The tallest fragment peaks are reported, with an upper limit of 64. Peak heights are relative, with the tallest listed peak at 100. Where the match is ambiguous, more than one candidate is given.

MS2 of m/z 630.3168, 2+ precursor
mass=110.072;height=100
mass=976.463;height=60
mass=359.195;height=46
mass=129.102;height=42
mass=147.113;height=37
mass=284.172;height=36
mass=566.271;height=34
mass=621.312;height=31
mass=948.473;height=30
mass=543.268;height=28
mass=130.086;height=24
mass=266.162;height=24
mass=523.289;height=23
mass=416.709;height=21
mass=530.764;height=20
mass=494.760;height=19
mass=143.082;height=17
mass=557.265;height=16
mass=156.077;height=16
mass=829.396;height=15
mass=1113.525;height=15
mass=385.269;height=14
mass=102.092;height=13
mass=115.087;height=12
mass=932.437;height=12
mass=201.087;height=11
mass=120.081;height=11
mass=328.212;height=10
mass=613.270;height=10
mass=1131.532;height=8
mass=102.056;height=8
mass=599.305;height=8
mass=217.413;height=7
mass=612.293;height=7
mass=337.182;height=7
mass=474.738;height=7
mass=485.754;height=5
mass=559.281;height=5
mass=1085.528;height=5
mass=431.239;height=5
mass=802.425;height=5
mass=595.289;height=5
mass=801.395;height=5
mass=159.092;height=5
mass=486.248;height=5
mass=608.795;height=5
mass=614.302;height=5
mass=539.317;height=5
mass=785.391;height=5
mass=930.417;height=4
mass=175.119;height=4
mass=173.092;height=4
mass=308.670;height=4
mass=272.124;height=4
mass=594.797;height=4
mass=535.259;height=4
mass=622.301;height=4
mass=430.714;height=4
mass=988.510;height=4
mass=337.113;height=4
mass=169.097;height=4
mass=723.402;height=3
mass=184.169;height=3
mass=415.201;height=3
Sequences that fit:
1. AAEWRNTFHK (prob. 99%)
Modifications: none
Molecular formula: C57H82N18O15
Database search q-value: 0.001
From protein: 2-oxoglutarate dehydrogenase complex component E1 (Ogdh, Q60597)
Organism: Mus musculus
Measured neutral mass: 1258.619 Da
Cleavage: one end was not made by the enzyme
Interpreted peaks:
- 102.056: immonium E
- 110.072: immonium H
- 115.087: a2+
- 120.081: immonium F
- 129.102: y1-H2O+
- 130.086: y1-NH3+
- 143.082: b2+
- 147.113: y1+
- 159.092: immonium W
- 173.092: internal AE-CO
- 201.087: internal AE
- 266.162: y2-H2O+
- 272.124: b3+
- 284.172: y2+
- 415.201: b7++
- 431.239: y3+
- 485.754: y7-H2O++
- 486.248: y7-NH3++
- 494.760: y7++
- 543.268: internal AEWR
- 557.265: b9++
- 559.281: y8++
- 594.797: y9++
- 614.302: b5+
- 621.312: prec-H2O++
- 801.395: a7+
- 802.425: y6+
- 829.396: b7+
- 948.473: a8+
- 976.463: b8+
- 988.510: y7+
- 1085.528: a9+
- 1113.525: b9+

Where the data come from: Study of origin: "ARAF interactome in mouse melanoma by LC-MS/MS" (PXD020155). Taxon: Mus musculus. Sample conditions: strain: NRAS-mutated mouse melanoma cells; material: cultured melanoma cells; medium: HAM F-12 with 10% fetal bovine serum; extract: anti-ARAF immunoprecipitation, on-bead tryptic digest. The digestion used trypsin. The mass spectrometer used was Q Exactive HF-X, with HCD as the fragmentation method.